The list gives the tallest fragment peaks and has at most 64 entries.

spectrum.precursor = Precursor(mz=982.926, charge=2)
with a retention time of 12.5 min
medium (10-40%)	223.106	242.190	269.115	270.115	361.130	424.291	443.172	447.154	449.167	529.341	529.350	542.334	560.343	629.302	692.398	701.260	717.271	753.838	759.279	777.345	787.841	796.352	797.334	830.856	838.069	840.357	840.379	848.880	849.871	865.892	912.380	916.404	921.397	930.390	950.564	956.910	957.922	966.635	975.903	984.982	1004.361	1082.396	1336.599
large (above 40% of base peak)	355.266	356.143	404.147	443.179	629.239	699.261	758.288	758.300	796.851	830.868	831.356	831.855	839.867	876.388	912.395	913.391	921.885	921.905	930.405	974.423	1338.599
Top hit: KIISSSSDGSNMEGESSYS
Assignment confidence: 0.99
Competing matches: none
Mods: none; Elemental formula: C78H125N21O36S; Theoretical neutral mass: 1963.8317 Da; Share of listed intensity explained: 37%; Measured neutral mass: 1963.837 Da
Identified fragments: [(356.14, "y3"), (629.24, "y6"), (839.87, "b17-H2O 2+"), (921.89, "b18-NH3 2+"), (355.27, "b3"), (930.41, "b18 2+"), (443.18, "y4"), (758.29, "y7"), (974.42, "parent-NH3 2+"), (796.85, "b16-NH3 2+"), (848.88, "b17 2+"), (424.29, "b4-H2O"), (840.36, "b17-NH3 2+"), (529.34, "b5"), (242.19, "b2"), (447.15, "internal MEGE"), (921.40, "b18-H2O 2+"), (269.12, "y2"), (796.35, "b16-H2O 2+"), (1336.60, "b13")]

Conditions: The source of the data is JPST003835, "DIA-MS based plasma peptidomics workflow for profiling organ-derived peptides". Species sampled: Mus musculus. The workflow contained no protease digestion step. Acquisition instrument: timsTOF HT.